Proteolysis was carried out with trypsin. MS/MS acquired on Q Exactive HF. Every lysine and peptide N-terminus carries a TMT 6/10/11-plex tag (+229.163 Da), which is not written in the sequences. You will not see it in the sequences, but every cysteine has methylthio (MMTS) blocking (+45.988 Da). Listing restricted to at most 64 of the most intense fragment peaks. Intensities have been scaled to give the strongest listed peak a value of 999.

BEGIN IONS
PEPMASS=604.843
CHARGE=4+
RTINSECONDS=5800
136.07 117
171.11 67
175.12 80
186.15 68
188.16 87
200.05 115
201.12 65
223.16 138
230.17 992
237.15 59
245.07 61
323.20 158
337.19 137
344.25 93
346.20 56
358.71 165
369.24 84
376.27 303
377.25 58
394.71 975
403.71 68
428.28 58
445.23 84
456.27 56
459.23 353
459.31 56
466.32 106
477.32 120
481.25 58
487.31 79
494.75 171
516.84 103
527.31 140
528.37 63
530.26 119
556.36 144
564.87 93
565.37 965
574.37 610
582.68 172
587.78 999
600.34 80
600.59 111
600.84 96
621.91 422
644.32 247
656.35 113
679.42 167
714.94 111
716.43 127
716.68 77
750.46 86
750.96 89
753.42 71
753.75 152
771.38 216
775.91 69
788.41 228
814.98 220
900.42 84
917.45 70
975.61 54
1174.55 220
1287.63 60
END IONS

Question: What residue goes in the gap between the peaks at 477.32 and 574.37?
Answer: A residue mass of 97.05, that of proline (P), matches the observed gap of 97.05.

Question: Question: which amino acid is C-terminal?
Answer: Lysine (K)

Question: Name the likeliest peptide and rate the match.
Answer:
- RSAEDEAADLPTKPTK, 0.99

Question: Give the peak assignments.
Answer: 230.17 intact tag, 237.15 b2++, 245.07 int. ED, 337.19 b4++, 376.27 y1, 377.25 y6+++, 394.71 b5++, 456.27 b2-NH3, 459.23 b6++, 459.31 y2-H2O, 466.32 y4++, 477.32 y2, 494.75 b7++, 516.84 y5++, 527.31 b3-NH3, 530.26 b8++, 556.36 y3-H2O, 565.37 y6++, 574.37 y3, 587.78 b9++, 600.34 parent-H2O++++, 600.59 parent-NH3++++, 600.84 parent-NH3++++ iso1, 621.91 y7++, 644.32 b10++, 656.35 b4-NH3, 679.42 y8++, 714.94 y9++, 750.46 y10++, 750.96 y10++ iso1, 771.38 b5-NH3, 788.41 b5, 814.98 y11++, 900.42 b6-NH3, 917.45 b6, 1174.55 b9, 1287.63 b10

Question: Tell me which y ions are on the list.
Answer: y1, y2, y3, y4, y5, y6, y7, y8, y9, y10 and y11.

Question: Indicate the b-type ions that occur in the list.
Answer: b2, b4, b5, b6, b7, b8, b9 and b10.

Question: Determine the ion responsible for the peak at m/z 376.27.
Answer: m/z 376.27, ion y1, the last residue (K), charge 1+.